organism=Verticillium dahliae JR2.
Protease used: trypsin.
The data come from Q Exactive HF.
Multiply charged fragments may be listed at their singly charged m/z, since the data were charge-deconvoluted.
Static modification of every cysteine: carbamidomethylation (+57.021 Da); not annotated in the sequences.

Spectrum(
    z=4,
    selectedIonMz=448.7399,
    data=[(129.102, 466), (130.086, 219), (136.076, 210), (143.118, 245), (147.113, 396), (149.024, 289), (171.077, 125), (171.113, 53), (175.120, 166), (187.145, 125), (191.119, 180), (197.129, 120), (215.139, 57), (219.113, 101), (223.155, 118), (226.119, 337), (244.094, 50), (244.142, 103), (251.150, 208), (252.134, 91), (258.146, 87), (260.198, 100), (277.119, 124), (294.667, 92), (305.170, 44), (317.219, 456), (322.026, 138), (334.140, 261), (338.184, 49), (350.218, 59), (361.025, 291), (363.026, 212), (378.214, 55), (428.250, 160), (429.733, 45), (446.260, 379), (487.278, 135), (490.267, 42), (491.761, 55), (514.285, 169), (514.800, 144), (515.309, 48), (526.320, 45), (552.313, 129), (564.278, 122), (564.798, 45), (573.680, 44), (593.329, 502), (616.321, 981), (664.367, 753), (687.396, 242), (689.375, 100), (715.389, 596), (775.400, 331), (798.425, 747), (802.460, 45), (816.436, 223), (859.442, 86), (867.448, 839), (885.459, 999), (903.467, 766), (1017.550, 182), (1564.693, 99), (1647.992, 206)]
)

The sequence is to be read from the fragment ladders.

With m/z 448.7399 and charge 4+, the precursor has a neutral mass of 1790.930 Da.

Reading from the C-terminal end, the y series starts at water plus a proton (19.018):
y1 147.113: +128.095 = K
y2 260.198: +113.085 = L/I
y3 317.219: +57.021 = G
y4 446.260: +129.041 = E
y5 593.329: +147.069 = F
y6 664.367: +71.038 = A
Whole peptide (MH+) minus the last y ion: 1127.57 = a gap of unknown composition

The b series is read from the N-terminus and starts from a proton (1.007):
b2 251.150: +250.143 = a gap that fits H + L/I (order open)
b3 350.218: +99.068 = V
b4 487.278: +137.060 = H
b5 616.321: +129.043 = E
b6 715.389: +99.068 = V
b7 816.436: +101.047 = T
b8 903.467: +87.031 = S

Given the precursor mass, the b ion at 903.467 and the y ion at 664.367 break bonds that are 225.11 apart: a gap that fits P + Q (order open)

Together the steps give <gap 250.143>VHEVTS<gap 225.11>AFEGLK, with each open stretch written as its mass. I and L are not distinguished.

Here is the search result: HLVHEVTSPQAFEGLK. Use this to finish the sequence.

250.143 = HL (calculated 250.143)
225.11 = PQ (calculated 225.111)
Whole peptide: calculated 1790.932 Da, measured 1790.930.

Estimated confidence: firm
Interpreted peaks: {"y1": 147.113, "y2": 260.198, "y3": 317.219, "y4": 446.260, "y5": 593.329, "y6": 664.367, "b2": 251.150, "b3": 350.218, "b4": 487.278, "b4 2+": 244.142, "b5": 616.321, "b6": 715.389, "b7": 816.436, "b8": 903.467, "b10 2+": 564.798, "y1-H2O": 129.102, "y1-NH3": 130.086, "y4-H2O": 428.250, "y7-NH3": 775.400, "b7-H2O": 798.425, "b8-H2O": 885.459, "b9-H2O 2+": 491.761, "a2": 223.155, "a6": 687.396, "internal-GL-CO": 143.118, "internal-GL": 171.113, "internal-AF-CO": 191.119, "internal-AF": 219.113, "internal-PQ": 226.119, "internal-FE": 277.119, "internal-FEG": 334.140}